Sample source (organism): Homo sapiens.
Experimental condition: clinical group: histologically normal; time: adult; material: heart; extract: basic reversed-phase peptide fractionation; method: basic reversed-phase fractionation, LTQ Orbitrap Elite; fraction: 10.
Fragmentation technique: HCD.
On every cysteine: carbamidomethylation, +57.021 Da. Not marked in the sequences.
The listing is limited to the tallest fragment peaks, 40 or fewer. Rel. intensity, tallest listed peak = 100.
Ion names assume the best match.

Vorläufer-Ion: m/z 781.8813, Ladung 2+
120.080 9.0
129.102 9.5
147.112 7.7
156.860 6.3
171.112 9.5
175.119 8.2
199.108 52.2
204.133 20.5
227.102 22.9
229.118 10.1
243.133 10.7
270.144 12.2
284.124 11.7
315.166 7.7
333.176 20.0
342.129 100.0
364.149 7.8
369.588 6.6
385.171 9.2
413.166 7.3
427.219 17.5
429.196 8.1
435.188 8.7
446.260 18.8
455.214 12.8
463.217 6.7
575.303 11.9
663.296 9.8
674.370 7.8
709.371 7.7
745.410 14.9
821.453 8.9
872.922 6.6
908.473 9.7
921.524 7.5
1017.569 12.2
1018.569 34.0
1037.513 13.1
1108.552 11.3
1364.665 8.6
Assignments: 147.112: y1, 204.133: y2, 333.176: y3, 446.260: y4, 575.303: y5, 674.370: y6, 745.410: y7, 908.473: y8, 1037.513: y9, 1108.552: y10, 227.102: b2, 342.129: b3, 455.214: b4, 129.102: y1-18, 315.166: y3-18, 199.108: a2, 427.219: a4, 171.112: internal-AV, 229.118: internal-DI, 243.133: internal-EI, 364.149: internal-AEY, 429.196: internal-EDIA, 435.188: internal-AEYA, 463.217: internal-EYAV
Rank 1: PEDIAEYAVEIEGK (confidence 99%)
Error: -2.0 ppm | From protein: Titin (TTN, Q8WZ42) | Residues: 12298-12311 | Protein's organism: Homo sapiens | Measured neutral mass: 1561.748 Da | Residues the ladder does not order: P1-E2